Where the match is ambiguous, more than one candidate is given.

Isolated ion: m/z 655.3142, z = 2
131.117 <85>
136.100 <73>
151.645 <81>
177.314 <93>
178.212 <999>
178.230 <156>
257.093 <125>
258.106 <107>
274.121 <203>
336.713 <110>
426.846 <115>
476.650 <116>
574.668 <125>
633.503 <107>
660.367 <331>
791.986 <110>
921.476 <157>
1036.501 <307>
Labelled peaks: 660.367 [y5], 921.476 [y7], 1036.501 [y8], 274.121 [b2]
Match: LC[Carbamidomethyl]DFNPK[GG]SSK (65%); else LC[Carbamidomethyl]DFNPKSSK[GG] (25%)

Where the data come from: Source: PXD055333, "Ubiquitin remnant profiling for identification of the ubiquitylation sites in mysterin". Sample origin: Homo sapiens. The digesting enzyme was trypsin. Precursors were fragmented using HCD; instrument: Orbitrap Fusion Lumos.